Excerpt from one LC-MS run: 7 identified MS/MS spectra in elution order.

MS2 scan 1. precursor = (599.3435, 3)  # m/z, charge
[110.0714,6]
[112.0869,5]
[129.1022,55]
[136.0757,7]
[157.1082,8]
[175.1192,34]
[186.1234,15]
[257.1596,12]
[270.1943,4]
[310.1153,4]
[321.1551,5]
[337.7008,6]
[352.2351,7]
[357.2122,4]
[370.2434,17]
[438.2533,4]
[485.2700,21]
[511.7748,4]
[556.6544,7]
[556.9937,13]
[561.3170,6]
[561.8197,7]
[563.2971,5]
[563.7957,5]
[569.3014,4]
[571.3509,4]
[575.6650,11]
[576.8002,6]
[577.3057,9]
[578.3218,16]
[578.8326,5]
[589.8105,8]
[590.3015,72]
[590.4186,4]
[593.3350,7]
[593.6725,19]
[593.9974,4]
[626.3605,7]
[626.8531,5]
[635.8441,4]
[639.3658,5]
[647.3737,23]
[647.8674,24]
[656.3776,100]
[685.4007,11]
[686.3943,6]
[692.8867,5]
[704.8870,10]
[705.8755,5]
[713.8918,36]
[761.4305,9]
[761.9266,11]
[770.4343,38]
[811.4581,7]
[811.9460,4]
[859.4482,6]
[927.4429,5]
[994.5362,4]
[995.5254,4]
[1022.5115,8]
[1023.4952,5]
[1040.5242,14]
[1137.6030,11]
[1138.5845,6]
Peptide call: AGKIDPVIGRDTEIRR (very likely, 90%)
Annotation: 175.1192 (y1+), 337.7008 (y5++), 656.3776 (y11++), 713.8918 (y12++), 770.4343 (y13++), 556.6544 (y14+++), 575.6650 (y15+++), 257.1596 (b3+), 370.2434 (b4+), 485.2700 (b5+), 561.8197 (b11++), 811.4581 (b15++), 157.1082 (y1-H2O+), 647.3737 (y11-H2O++), 647.8674 (y11-NH3++), 704.8870 (y12-H2O++), 761.4305 (y13-H2O++), 761.9266 (y13-NH3++), 352.2351 (b4-H2O+), 593.3350 (prec-H2O+++), 593.6725 (prec-NH3+++), 186.1234 (internal-GK), 270.1943 (internal-IR), 357.2122 (internal-KID), 112.0869 (imm(R-NH3)), 556.9937 (y14+++ isotope)

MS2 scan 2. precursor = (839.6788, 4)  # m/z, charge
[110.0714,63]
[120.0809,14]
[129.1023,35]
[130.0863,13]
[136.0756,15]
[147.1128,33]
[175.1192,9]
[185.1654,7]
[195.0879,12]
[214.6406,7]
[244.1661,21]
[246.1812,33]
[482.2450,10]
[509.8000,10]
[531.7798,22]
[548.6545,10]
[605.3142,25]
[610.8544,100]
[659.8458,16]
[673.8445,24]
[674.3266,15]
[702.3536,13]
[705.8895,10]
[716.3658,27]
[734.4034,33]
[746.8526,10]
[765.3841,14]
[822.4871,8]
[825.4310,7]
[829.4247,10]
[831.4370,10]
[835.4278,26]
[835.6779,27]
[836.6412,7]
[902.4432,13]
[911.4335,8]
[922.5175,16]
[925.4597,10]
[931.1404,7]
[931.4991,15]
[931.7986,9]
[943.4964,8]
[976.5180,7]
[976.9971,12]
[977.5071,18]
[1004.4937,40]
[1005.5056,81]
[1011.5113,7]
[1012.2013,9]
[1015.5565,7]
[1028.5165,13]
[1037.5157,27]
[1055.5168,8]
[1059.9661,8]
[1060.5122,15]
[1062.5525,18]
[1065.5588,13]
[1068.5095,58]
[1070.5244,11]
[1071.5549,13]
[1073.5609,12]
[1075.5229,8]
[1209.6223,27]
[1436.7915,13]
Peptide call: HGEAARMPLVFHGGSGSELSDIREAVSYGVVK (very likely, 90%)
Annotation: 147.1128 (y1+), 246.1812 (y2+), 610.8544 (y11++), 976.9971 (y19++), 1005.5056 (y20++), 716.3658 (y21+++), 765.3841 (y22+++), 1073.5609 (y31+++), 195.0879 (b2+), 482.2450 (b9++), 1062.5525 (b10+), 531.7798 (b10++), 1209.6223 (b11+), 605.3142 (b11++), 673.8445 (b12++), 702.3536 (b13++), 674.3266 (b20+++), 1068.5095 (b21++), 1004.4937 (b29+++), 1037.5157 (b30+++), 1070.5244 (b31+++), 129.1023 (y1-H2O+), 130.0863 (y1-NH3+), 734.4034 (y7-NH3+), 659.8458 (y12-NH3++), 835.4278 (prec-NH3++++), 110.0714 (imm(H)), 120.0809 (imm(F)), 136.0756 (imm(Y)), 835.6779 (prec-NH3++++ isotope), 977.5071 (y19++ isotope)

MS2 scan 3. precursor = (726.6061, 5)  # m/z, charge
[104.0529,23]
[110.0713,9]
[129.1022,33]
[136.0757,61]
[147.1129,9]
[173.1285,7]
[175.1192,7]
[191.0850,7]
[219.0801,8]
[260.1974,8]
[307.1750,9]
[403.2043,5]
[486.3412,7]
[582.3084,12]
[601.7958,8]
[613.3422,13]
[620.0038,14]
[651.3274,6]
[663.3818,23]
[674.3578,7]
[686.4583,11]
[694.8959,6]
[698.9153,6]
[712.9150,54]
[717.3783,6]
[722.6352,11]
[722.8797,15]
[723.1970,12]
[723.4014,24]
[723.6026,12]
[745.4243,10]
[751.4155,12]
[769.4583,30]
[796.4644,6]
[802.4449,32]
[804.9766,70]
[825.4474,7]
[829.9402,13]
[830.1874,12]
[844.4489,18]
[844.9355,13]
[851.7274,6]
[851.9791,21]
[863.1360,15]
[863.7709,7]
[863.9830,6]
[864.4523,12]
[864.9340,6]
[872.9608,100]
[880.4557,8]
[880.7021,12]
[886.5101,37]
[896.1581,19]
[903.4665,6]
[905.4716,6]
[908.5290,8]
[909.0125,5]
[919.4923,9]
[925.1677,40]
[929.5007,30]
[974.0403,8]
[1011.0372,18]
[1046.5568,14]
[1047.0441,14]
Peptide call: KVAKVRLTNGEEVIAYIGGEGHNLQEHSIVLVR (very likely, 90%)
Annotation: 175.1192 (y1+), 486.3412 (y4+), 686.4583 (y6+), 751.4155 (y13++), 844.4489 (y15++), 872.9608 (y16++), 582.3084 (y16+++), 929.5007 (y17++), 620.0038 (y17+++), 1011.0372 (y18++), 674.3578 (y18+++), 1046.5568 (y19++), 663.3818 (b12++), 712.9150 (b13++), 769.4583 (b14++), 804.9766 (b15++), 886.5101 (b16++), 864.4523 (y16-NH3++), 796.4644 (b15-NH3++), 723.1970 (prec-NH3^5), 110.0713 (imm(H)), 136.0757 (imm(Y)), 723.4014 (prec-NH3^5 isotope), 723.6026 (prec-NH3^5 2nd isotope)

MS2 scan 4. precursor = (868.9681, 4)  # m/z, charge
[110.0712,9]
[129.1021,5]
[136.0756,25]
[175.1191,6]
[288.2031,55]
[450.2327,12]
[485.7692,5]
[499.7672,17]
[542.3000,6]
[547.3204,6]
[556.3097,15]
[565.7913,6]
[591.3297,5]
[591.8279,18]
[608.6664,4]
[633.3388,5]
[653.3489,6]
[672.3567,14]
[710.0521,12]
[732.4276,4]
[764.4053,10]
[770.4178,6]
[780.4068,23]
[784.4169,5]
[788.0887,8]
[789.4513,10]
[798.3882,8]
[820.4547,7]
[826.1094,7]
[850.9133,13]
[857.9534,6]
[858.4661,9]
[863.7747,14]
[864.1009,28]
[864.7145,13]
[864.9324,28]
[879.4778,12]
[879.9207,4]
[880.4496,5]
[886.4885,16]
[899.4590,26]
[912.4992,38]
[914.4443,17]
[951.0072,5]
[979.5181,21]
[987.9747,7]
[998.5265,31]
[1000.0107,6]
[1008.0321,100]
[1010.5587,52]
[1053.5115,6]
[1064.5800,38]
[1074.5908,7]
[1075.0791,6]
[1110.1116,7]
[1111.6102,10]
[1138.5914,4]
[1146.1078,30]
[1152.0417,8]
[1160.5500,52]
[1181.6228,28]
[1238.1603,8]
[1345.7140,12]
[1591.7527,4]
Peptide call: VRLTNGEEVIAYIGGEGHNLQEHSIVLVRGGR (very likely, 90%)
Annotation: 175.1191 (y1+), 732.4276 (y13++), 789.4513 (y14++), 886.4885 (y16++), 591.3297 (y16+++), 951.0072 (y17++), 979.5181 (y18++), 653.3489 (y18+++), 1008.0321 (y19++), 672.3567 (y19+++), 1064.5800 (y20++), 710.0521 (y20+++), 1146.1078 (y21++), 764.4053 (y21+++), 1181.6228 (y22++), 788.0887 (y22+++), 1238.1603 (y23++), 770.4178 (b7+), 899.4590 (b8+), 450.2327 (b8++), 998.5265 (b9+), 499.7672 (b9++), 1111.6102 (b10+), 556.3097 (b10++), 591.8279 (b11++), 1345.7140 (b12+), 864.7145 (prec-NH3++++), 110.0712 (imm(H)), 136.0756 (imm(Y))
Another precursor seems to contribute: MAELGFRVVSNGTDNHVFMVDLR, 3+, precursor 869.77. Ions: 288.2031 (y2+), 633.3388 (y5+), 780.4068 (y6+), 879.4778 (y7+), 1591.7527 (b15+)

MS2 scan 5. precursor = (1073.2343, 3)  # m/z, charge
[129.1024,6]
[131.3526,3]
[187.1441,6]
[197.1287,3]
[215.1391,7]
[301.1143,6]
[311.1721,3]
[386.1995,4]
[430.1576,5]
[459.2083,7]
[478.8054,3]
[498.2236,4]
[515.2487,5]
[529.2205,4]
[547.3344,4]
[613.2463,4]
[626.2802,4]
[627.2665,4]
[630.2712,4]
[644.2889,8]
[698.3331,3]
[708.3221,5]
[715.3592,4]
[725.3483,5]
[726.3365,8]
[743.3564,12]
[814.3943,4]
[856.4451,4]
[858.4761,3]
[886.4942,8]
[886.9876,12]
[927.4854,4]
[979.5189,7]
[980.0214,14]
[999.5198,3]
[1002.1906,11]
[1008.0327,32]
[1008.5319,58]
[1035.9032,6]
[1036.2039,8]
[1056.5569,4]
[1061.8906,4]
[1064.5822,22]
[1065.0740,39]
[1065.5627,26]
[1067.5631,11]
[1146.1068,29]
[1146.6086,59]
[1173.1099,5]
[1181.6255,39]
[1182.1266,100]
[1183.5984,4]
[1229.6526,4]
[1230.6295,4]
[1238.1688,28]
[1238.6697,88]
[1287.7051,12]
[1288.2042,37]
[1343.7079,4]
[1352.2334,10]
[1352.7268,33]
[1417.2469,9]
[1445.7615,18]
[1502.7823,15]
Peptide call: LTNGEEVIAYIGGEGHNLQEHSIVLVRGGR (very likely, 90%)
Annotation: 478.8054 (y9++), 547.3344 (y10++), 886.4942 (y16++), 979.5189 (y18++), 1008.0327 (y19++), 1064.5822 (y20++), 1146.1068 (y21++), 1181.6255 (y22++), 1238.1688 (y23++), 1287.7051 (y24++), 1352.2334 (y25++), 215.1391 (b2+), 386.1995 (b4+), 515.2487 (b5+), 644.2889 (b6+), 743.3564 (b7+), 856.4451 (b8+), 927.4854 (b9+), 999.5198 (y19-NH3++), 1173.1099 (y22-NH3++), 1229.6526 (y23-NH3++), 1343.7079 (y25-NH3++), 197.1287 (b2-H2O+), 311.1721 (b3-H2O+), 498.2236 (b5-NH3+), 626.2802 (b6-H2O+), 627.2665 (b6-NH3+), 725.3483 (b7-H2O+), 726.3365 (b7-NH3+), 187.1441 (a2+), 715.3592 (a7+), 1067.5631 (prec-NH3+++), 301.1143 (internal-NGE), 430.1576 (internal-NGEE), 980.0214 (y18++ isotope), 1008.5319 (y19++ isotope), 1146.6086 (y21++ isotope), 1182.1266 (y22++ isotope)

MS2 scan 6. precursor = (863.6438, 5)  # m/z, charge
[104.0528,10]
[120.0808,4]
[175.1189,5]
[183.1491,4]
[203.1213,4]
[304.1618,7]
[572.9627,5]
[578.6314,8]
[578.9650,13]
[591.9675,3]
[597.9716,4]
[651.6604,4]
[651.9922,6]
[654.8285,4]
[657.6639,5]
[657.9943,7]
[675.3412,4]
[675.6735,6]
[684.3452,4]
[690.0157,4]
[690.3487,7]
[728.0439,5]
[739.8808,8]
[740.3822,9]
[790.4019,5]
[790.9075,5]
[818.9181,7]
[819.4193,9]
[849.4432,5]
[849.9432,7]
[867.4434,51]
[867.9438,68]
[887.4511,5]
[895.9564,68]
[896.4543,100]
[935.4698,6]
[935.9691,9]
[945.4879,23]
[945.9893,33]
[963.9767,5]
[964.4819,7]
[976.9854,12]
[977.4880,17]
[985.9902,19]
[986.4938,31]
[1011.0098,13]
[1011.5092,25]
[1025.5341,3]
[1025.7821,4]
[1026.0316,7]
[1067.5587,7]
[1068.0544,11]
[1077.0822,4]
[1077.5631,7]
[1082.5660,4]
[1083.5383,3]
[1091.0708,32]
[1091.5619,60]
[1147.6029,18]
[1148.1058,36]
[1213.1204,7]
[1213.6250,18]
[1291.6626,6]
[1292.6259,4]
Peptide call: VFVHTNKNFRLPEDGDTPIIMVGPGTGIAPFRAFWEER (very likely, 90%)
Annotation: 175.1189 (y1+), 304.1618 (y2+), 654.8285 (y10++), 739.8808 (y12++), 790.4019 (y13++), 818.9181 (y14++), 867.4434 (y15++), 578.6314 (y15+++), 895.9564 (y16++), 945.4879 (y17++), 1011.0098 (y18++), 1067.5587 (y19++), 849.4432 (b14++), 935.4698 (b16++), 985.9902 (b17++), 657.6639 (b17+++), 690.0157 (b18+++), 1091.0708 (b19++), 1147.6029 (b20++), 1213.1204 (b21++), 976.9854 (b17-H2O++), 977.4880 (b17-NH3++), 104.0528 (imm(M)), 120.0808 (imm(F)), 578.9650 (y15+++ isotope), 657.9943 (b17+++ isotope), 690.3487 (b18+++ isotope), 740.3822 (y12++ isotope), 790.9075 (y13++ isotope), 819.4193 (y14++ isotope), 849.9432 (b14++ isotope), 867.9438 (y15++ isotope), 896.4543 (y16++ isotope), 935.9691 (b16++ isotope), 945.9893 (y17++ isotope), 986.4938 (b17++ isotope), 1011.5092 (y18++ isotope), 1068.0544 (y19++ isotope), 1148.1058 (b20++ isotope), 1213.6250 (b21++ isotope)

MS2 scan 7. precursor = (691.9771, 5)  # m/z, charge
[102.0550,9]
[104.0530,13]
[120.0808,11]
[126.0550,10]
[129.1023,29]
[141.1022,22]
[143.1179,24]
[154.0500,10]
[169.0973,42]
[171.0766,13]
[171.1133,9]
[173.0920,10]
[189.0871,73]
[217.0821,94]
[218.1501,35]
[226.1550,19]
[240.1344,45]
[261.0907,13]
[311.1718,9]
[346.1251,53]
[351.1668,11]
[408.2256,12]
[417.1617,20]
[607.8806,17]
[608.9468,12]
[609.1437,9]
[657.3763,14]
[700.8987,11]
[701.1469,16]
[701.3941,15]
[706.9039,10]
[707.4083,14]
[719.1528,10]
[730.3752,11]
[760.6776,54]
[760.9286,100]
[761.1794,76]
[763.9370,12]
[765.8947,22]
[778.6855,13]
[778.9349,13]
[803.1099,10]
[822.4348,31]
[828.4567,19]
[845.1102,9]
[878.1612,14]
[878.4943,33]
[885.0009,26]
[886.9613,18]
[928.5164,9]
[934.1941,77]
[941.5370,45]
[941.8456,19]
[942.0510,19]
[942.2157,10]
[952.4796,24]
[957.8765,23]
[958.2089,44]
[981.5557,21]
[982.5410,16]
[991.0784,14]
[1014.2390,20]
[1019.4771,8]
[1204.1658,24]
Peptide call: SEEAPAAPAPKPDDVVLLEQIRDILQKQADAK (very likely, 90%)
Annotation: 218.1501 (y2+), 763.9370 (y13++), 828.4567 (y14++), 885.0009 (y15++), 941.5370 (y16++), 991.0784 (y17++), 1204.1658 (y21++), 803.1099 (y21+++), 878.1612 (y23+++), 934.1941 (y25+++), 957.8765 (y26+++), 981.5557 (y27+++), 217.0821 (b2+), 346.1251 (b3+), 417.1617 (b4+), 129.1023 (y1-H2O+), 189.0871 (a2+), 240.1344 (internal-APA), 311.1718 (internal-APAA), 408.2256 (internal-PAAPA), 102.0550 (imm(E)), 878.4943 (y23+++ isotope), 958.2089 (y26+++ isotope)

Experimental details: Origin (species): Akkermansia muciniphila ATCC BAA-835. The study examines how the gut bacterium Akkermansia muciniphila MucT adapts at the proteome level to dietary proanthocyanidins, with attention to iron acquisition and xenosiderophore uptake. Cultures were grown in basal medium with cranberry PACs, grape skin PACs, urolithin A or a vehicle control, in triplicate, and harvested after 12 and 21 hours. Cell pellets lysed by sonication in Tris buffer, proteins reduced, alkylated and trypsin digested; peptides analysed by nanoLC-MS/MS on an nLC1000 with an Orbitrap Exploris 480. Proteolysis was carried out with trypsin. Acquisition: HCD on Orbitrap Exploris 480.